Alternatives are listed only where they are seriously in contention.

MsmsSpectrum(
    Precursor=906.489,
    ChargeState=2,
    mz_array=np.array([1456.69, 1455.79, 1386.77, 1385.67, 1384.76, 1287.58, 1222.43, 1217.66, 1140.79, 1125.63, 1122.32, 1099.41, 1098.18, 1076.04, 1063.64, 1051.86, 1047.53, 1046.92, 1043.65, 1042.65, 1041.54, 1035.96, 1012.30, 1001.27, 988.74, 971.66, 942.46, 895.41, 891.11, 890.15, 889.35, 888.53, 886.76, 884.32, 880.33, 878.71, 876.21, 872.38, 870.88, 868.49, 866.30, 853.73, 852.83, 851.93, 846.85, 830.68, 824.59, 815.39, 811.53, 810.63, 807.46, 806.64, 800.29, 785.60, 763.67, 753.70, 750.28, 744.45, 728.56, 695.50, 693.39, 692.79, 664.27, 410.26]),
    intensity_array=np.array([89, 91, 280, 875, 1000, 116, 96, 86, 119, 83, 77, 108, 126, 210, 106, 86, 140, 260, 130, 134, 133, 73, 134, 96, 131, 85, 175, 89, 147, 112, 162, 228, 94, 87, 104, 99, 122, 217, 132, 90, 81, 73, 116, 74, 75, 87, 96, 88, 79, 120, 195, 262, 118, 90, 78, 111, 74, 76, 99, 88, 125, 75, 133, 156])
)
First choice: TIAAAPFVVDYTGALFR
Confidence: near certain, 99%
Chemical formula: C86H130N20O23
Calculated mass: 1810.9618 Da
Intensity explained: 32%
Bonds covered: 6 of 16
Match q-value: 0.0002
Organism: Ceratopteris richardii
Observed mass: 1810.963 Da
Explained peaks: b5-18 410.26; y6 664.27; y12^2+ 692.79; y13^2+ 728.56; y16-18^2+ 846.85; y8 942.46; y9 1041.54; y11 1287.58; y12 1384.76; y12 M+1 1385.67; y13 1455.79; y13 M+1 1456.69

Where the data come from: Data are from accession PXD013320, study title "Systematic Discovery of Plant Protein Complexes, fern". Species of origin: Ceratopteris richardii. The protease used was trypsin. The instrument in this experiment was Orbitrap Fusion. Expect fragment mass errors of up to 0.5 m/z.